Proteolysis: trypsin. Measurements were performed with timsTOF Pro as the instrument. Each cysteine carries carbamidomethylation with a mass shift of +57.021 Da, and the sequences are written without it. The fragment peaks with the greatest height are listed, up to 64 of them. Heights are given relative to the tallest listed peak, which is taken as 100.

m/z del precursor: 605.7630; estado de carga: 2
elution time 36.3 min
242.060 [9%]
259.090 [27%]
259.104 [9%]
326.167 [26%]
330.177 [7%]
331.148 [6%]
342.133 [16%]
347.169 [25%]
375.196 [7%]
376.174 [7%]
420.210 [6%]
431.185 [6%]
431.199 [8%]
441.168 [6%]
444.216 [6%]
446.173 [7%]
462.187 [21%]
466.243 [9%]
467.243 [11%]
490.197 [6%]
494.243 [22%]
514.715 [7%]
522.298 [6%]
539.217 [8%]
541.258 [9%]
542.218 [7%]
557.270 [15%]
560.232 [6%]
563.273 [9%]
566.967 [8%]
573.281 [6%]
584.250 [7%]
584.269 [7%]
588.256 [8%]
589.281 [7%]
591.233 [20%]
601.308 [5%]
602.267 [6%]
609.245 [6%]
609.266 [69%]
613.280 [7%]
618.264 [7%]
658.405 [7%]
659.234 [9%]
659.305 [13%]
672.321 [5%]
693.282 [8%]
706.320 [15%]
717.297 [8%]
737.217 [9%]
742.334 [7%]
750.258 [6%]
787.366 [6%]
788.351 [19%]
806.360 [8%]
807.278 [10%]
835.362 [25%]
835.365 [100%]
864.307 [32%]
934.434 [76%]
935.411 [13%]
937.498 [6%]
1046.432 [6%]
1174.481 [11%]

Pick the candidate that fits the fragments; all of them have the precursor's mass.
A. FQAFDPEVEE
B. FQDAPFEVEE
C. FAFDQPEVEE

A = FQAFDPEVEE. The number of matched b and y ions is 10 for A, 5 for B and 6 for C.

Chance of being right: 99%
Peak identities: 259.09 is y2-18, 259.10 is b2-17, 342.13 is int(DPE), 347.17 is b3, 376.17 is y3, 466.24 is a4, 494.24 is b4, 584.25 is y5-18, 602.27 is y5, 609.27 is b5, 706.32 is b6, 717.30 is y6, 835.36 is b7, 934.43 is b8, 935.41 is y8, 1046.43 is b9-17